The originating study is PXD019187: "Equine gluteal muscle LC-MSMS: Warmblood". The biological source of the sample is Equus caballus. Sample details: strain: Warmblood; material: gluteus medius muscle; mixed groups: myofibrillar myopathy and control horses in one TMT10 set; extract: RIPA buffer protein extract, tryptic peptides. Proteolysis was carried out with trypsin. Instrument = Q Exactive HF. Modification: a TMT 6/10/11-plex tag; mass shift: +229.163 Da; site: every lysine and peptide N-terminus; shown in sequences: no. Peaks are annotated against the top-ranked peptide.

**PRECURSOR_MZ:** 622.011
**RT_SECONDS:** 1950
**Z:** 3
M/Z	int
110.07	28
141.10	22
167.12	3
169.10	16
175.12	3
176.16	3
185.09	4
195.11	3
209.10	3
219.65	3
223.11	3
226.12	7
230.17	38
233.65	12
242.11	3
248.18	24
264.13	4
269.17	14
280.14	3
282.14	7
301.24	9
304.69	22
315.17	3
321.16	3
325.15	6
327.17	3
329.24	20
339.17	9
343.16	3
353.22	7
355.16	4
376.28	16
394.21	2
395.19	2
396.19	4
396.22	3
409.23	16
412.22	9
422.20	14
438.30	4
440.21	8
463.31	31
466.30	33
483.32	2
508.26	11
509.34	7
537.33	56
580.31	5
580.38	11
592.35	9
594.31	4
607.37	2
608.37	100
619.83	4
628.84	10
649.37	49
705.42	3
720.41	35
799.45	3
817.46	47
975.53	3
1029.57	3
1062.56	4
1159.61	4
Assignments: y1 (376.28) | y2 (463.31) | y3 (592.35) | y4 (649.37) | y5 (720.41) | y6 (817.46) | y6(2+) (409.23) | y8 (975.53) | y9 (1062.56) | y10 (1159.61) | y10(2+) (580.31) | y11(2+) (628.84) | b1 (329.24) | b2 (466.30) | b2(2+) (233.65) | b3 (537.33) | b3(2+) (269.17) | b4 (608.37) | b4(2+) (304.69) | b5 (705.42) | b5(2+) (353.22) | y6-18 (799.45) | y11-18(2+) (619.83) | b9-18 (1029.57) | a1 (301.24) | a2 (438.30) | a3 (509.34) | a4 (580.38) | AP-28 internal (141.10) | PP-28 internal (167.12) | AP internal (169.10) | PS internal (185.09) | PP internal (195.11) | HA internal (209.10) | PAG internal (226.12) | PSG internal (242.11) | PPS-18 internal (264.13) | HAA internal (280.14) | PPS internal (282.14) | GTPA internal (327.17) | PPSG internal (339.17) | PSGT internal (343.16) | PAGE internal (355.16) | PPSGT internal (440.21) | imm. H (110.07) | cleaved tag (230.17)
Best candidate: VHAAPPSGTPAGESK
Match probability: 0.99
Lower-ranked matches: n/a
Theoretical neutral mass: 1863.0256 Da | Intensity explained: 87% | Cleavages seen: 13 of 14 | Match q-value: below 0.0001 | Protein: 14 kDa phosphohistidine phosphatase (MAMDC4, F6S9L8) | Species: Equus caballus | Measured neutral mass: 1863.011 Da | Order not fixed by the main ion series: G8-T9